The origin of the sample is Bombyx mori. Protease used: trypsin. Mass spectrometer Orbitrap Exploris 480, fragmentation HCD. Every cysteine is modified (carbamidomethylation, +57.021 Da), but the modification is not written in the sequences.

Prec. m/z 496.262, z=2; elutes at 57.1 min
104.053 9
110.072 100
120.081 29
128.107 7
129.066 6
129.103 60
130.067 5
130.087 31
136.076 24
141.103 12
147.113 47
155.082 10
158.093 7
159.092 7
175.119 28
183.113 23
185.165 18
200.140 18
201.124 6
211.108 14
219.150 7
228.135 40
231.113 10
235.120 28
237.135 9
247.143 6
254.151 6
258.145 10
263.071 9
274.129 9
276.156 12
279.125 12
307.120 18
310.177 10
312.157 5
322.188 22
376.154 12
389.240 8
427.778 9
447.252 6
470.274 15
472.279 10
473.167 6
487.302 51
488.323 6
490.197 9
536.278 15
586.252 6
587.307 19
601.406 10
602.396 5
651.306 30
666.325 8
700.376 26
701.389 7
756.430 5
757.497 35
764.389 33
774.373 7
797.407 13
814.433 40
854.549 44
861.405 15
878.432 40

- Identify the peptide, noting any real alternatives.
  {"INIDM(ox)IEK": "firm"}

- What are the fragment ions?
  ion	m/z
Imm-M	104.05
y1-H2O+	129.10
y1-NH3+	130.09
y1+	147.11
a2+	200.14
b2-NH3+	211.11
b2+	228.14
y2-H2O+	258.15
y2+	276.16
int. IDM(ox)	376.15
y3+	389.24
y4-CH4SO+	472.28
int. NIDM(ox)	490.20
y4+	536.28
b5-NH3+	586.25
y5-CH4SO+	587.31
y5+	651.31
y6+	764.39
y7-CH4SO+	814.43
y7-NH3+	861.41
y7+	878.43